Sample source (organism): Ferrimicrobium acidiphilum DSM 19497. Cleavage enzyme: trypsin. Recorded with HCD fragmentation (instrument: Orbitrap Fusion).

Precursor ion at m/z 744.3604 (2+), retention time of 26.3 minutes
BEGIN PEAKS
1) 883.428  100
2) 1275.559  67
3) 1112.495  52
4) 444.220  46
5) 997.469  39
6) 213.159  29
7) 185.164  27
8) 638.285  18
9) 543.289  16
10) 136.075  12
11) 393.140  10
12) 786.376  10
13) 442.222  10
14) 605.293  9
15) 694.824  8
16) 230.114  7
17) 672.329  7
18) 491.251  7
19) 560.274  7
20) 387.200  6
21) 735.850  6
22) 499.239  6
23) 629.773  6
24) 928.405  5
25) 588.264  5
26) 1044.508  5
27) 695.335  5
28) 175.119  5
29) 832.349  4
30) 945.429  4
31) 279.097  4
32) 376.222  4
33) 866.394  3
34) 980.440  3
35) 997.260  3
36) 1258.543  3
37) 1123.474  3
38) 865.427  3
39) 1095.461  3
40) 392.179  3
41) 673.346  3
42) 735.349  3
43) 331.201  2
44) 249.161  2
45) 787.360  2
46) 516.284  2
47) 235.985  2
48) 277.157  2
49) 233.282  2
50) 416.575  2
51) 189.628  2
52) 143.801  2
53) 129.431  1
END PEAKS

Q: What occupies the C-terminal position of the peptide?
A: Arginine, written R.

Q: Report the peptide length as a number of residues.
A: Its length is 13 residues.

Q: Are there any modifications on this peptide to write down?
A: No, there is none to report.

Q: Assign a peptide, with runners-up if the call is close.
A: VLYDNPNEVGPDR
Confidence: near certain

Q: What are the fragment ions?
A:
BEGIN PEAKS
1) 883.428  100 y(8)
2) 1275.559  67 y(11)
3) 1112.495  52 y(10)
4) 444.220  46 y(4)
5) 997.469  39 y(9)
6) 213.159  29 b(2)
7) 185.164  27 a(2)
8) 638.285  18 y(11)²⁺
9) 543.289  16 y(5)
10) 136.075  12 imm. Y
11) 393.140  10 int. YDN
12) 786.376  10 y(7)
13) 442.222  10 y(8)²⁺
14) 605.293  9 b(5)
15) 694.824  8 y(12)²⁺
16) 230.114  7 ?
17) 672.329  7 y(6)
18) 491.251  7 b(4)
19) 560.274  7 ?
20) 387.200  6 y(3)
21) 735.850  6 parent-NH3²⁺
22) 499.239  6 y(9)²⁺
23) 629.773  6 y(11)-NH3²⁺
24) 928.405  5 b(8)-NH3
25) 588.264  5 b(5)-NH3
26) 1044.508  5 b(9)
27) 695.335  5 ?
28) 175.119  5 y(1)
29) 832.349  4 ?
30) 945.429  4 b(8)
31) 279.097  4 int. YD
32) 376.222  4 b(3)
33) 866.394  3 y(8)-NH3
34) 980.440  3 y(9)-NH3
35) 997.260  3 ?
36) 1258.543  3 y(11)-NH3
37) 1123.474  3 ?
38) 865.427  3 y(8)-H2O
39) 1095.461  3 y(10)-NH3
40) 392.179  3 int. LYD
41) 673.346  3 ?
42) 735.349  3 parent-H2O²⁺
43) 331.201  2 ?
44) 249.161  2 int. LY-CO
45) 787.360  2 ?
46) 516.284  2 ?
47) 235.985  2 ?
48) 277.157  2 int. LY
49) 233.282  2 ?
50) 416.575  2 ?
51) 189.628  2 ?
52) 143.801  2 ?
53) 129.431  1 ?
END PEAKS

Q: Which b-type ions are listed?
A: b2, b3, b4, b5, b8 and b9.